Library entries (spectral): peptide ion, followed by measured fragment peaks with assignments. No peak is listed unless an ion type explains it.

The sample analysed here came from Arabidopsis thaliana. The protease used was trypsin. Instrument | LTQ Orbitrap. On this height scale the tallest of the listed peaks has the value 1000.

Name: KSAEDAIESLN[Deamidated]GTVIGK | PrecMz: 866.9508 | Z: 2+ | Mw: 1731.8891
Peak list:
Mz 129.1019 Int 424 "y1-H2O"
Mz 186.1237 Int 243 "y2-H2O"
Mz 204.1333 Int 1000 "y2"
Mz 317.2187 Int 714 "y3"
Mz 416.2860 Int 255 "y4"
Mz 531.2394 Int 237 "b5"
Mz 574.3528 Int 625 "y6"
Mz 602.2776 Int 379 "b6"
Mz 689.3855 Int 869 "y7"
Mz 715.3630 Int 567 "b7"
Mz 844.4080 Int 330 "b8"
Mz 857.9528 Int 485 "parent-H2O^2"
Mz 858.4329 Int 361 "parent-NH3^2"
Mz 889.4944 Int 315 "y9"
Mz 1018.5319 Int 700 "y10"
Mz 1044.5214 Int 512 "b10"
Mz 1159.5422 Int 295 "b11"
Mz 1202.6796 Int 283 "y12"
Confidence: high, 99%

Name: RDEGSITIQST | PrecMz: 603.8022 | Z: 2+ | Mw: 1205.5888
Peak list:
Mz 120.0656 Int 195 "y1"
Mz 187.1433 Int 289 "IT-CO internal"
Mz 189.0867 Int 440 "y2-H2O"
Mz 207.0972 Int 265 "y2"
Mz 215.1403 Int 299 "IT internal"
Mz 242.1512 Int 249 "IQ internal"
Mz 371.1812 Int 413 "b7-H2O^2"
Mz 658.3213 Int 313 "b6"
Mz 759.3637 Int 997 "b7"
Mz 844.4518 Int 329 "a8"
Mz 872.4419 Int 1000 "b8"
Mz 1000.5070 Int 749 "b9"
Confidence: high, 99%